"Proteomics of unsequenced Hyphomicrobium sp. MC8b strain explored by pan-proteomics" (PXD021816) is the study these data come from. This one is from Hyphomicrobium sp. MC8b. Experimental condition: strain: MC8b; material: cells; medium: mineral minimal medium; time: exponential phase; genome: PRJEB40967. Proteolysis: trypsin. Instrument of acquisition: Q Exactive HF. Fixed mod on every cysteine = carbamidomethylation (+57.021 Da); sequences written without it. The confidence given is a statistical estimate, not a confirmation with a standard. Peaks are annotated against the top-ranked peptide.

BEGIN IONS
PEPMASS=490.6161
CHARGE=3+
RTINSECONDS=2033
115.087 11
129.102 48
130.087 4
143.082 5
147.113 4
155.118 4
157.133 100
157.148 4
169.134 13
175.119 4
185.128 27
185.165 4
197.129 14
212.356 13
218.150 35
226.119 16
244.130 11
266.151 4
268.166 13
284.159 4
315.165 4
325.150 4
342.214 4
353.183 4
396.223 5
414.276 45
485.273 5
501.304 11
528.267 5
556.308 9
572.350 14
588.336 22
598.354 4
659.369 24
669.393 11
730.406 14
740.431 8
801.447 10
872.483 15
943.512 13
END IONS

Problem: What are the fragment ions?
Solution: 147.113 is y1; 218.150 is y2; 501.304 is y5; 588.336 is y6; 659.369 is y7; 730.406 is y8; 801.447 is y9; 872.483 is y10; 943.512 is y11; 185.128 is b2; 598.354 is b6; 669.393 is b7; 740.431 is b8; 485.273 is b11++; 129.102 is y1-H2O; 130.087 is y1-NH3; 157.133 is a2; 115.087 is internal AA-CO; 143.082 is internal AA; 169.134 is internal PV-CO; 197.129 is internal PV; 244.130 is internal DK; 266.151 is internal SPV-H2O; 268.166 is internal PVA; 284.159 is internal SPV; 315.165 is internal DKA; 342.214 is internal KAAA

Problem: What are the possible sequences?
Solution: ALVDKAAAAASSPVAK
Probability: 99%

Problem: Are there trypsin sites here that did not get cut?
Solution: 1, on the C-terminal side of K5.